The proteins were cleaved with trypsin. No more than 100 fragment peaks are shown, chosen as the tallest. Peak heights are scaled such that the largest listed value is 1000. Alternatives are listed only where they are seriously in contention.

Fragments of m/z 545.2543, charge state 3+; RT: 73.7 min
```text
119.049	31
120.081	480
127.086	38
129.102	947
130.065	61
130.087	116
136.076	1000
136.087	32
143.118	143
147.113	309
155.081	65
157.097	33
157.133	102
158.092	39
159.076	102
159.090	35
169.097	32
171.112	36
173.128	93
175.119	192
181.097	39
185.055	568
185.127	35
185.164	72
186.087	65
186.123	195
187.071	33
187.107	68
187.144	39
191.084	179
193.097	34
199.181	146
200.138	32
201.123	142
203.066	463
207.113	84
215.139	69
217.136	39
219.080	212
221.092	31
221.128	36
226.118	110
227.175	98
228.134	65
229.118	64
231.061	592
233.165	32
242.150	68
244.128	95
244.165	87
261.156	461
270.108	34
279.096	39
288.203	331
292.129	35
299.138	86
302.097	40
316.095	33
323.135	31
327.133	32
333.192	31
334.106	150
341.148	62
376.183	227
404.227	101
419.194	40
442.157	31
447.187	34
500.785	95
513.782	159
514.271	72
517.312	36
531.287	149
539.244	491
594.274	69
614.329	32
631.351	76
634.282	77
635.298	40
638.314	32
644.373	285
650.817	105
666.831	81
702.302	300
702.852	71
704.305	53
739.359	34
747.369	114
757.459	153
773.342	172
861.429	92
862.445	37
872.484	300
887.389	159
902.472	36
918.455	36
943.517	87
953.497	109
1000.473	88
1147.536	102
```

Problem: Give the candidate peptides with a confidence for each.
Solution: {"DDAGKFLNAYYDNK": "99%"}

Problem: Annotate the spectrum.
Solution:
147.113,y1+
261.156,y2+
376.183,y3+
539.244,y4+
702.302,y5+
773.342,y6+
887.389,y7+
1000.473,y8+
1147.536,y9+
638.314,y10++
666.831,y11++
231.061,b2+
302.097,b3+
634.282,b6+
747.369,b7+
129.102,y1-H2O+
130.087,y1-NH3+
244.128,y2-NH3+
203.066,a2+
158.092,internal-NA-CO
159.076,internal-DA-CO
186.087,internal-NA
186.123,internal-GK
187.071,internal-DA
200.138,internal-LN-CO
228.134,internal-LN
279.096,internal-YD
299.138,internal-YY-CO
327.133,internal-YY
333.192,internal-GKF
404.227,internal-AGKF
442.157,internal-YYD
120.081,immonium F
136.076,immonium Y
Probably co-isolated: M[Oxidation]ADILQDIR, charge 2, m/z 545.78; its peaks: y1+ 175.119, b2+ 219.080, y2+ 288.203, b3+ 334.106, b4+ 447.187, y4+ 531.287, y5+ 644.373, y6+ 757.459, y7+ 872.484, y8+ 943.517